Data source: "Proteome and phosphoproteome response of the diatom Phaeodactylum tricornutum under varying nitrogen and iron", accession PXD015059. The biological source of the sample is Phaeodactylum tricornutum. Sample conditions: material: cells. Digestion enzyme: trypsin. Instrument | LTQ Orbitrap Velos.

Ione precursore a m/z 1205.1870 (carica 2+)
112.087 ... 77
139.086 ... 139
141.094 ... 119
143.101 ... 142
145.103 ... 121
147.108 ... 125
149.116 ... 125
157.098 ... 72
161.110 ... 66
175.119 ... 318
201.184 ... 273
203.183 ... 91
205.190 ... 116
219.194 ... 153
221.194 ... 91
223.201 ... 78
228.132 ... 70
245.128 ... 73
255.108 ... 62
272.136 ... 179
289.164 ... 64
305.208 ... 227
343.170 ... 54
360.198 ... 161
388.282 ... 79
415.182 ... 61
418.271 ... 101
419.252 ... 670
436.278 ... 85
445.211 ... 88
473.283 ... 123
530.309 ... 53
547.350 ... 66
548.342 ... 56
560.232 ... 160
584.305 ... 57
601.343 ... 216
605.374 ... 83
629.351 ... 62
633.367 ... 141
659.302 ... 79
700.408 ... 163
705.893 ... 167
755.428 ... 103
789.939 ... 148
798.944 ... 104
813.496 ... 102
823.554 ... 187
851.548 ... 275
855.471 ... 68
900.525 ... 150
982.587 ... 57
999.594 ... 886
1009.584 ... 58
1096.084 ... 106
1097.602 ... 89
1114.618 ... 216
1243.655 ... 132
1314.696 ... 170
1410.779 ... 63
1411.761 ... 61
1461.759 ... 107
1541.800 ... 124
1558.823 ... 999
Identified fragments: {"112.087": "imm(R-NH3)", "175.119": "y1", "228.132": "int. VQ", "245.128": "int. PF", "272.136": "y2-NH3", "289.164": "y2", "343.170": "y3-NH3", "360.198": "y3", "415.182": "int. AEDV", "419.252": "b1", "473.283": "y4", "560.232": "int. PFAED", "584.305": "y5-NH3", "601.343": "y5", "659.302": "int. PFAEDV", "700.408": "y6", "755.428": "b8++", "789.939": "b9-H2O++", "798.944": "b9++", "813.496": "y7", "823.554": "a2", "851.548": "b2", "855.471": "b10++", "900.525": "y8", "999.594": "y9", "1097.602": "y10-NH3", "1114.618": "y10", "1243.655": "y11", "1314.696": "y12", "1410.779": "b7", "1461.759": "y13", "1541.800": "y14-NH3", "1558.823": "y14"}
Candidate: (+304.21)-NK(+304.21)PFAEDVSLVQLANR (confident, 99%)
Monoisotopic mass: 2408.3637 Da; Precursor error: -1.8 ppm; Cleavages seen: 15 of 15; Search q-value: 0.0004; Source protein: ATP-dependent zinc metalloprotease FtsH (ftsH, A0A6B9XNC3); Residues the ladder does not order: none